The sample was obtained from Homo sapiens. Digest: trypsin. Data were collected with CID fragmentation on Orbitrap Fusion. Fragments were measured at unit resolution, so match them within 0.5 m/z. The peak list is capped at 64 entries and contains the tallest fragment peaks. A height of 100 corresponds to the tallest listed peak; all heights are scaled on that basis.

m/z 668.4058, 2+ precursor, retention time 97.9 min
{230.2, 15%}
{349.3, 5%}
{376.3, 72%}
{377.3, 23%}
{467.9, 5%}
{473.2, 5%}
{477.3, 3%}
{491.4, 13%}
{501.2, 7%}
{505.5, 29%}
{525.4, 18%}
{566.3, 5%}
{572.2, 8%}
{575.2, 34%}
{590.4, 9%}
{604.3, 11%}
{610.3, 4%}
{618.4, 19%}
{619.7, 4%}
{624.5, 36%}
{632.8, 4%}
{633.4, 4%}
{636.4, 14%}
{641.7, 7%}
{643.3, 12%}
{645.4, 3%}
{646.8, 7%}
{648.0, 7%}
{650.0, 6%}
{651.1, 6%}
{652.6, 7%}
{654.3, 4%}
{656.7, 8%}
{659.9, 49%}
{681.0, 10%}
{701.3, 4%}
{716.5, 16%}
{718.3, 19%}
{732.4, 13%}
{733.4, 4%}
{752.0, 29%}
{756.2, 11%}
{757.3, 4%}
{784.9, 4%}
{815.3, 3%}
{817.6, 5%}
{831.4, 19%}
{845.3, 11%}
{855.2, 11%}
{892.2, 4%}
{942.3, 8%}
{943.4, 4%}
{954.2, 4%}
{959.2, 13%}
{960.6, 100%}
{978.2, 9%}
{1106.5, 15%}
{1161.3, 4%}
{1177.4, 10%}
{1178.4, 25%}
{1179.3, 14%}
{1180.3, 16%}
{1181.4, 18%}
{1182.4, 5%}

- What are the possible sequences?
  [TMT6plex]-FQLNLDK[TMT6plex]
Probability: 0.99

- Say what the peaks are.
  376.3 [y1 +K[TMT6plex]], 491.4 [y2 +D], 604.3 [y3 +L], 718.3 [y4 +N], 831.4 [y5 +L], 505.5 [b2 +[TMT6plex]-FQ], 618.4 [b3 +L], 732.4 [b4 +N], 845.3 [b5 +L], 960.6 [b6 +D], 473.2 [y2-H2O], 701.3 [y4-NH3], 349.3 [a1], 477.3 [a2], 590.4 [a3], 733.4 [b4 isotope]

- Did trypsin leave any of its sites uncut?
  Missed cleavages: none.

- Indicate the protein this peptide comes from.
  MYND-type zinc finger-containing chromatin reader ZMYND8 (ZMYND8, Q9ULU4), residues 556 to 562.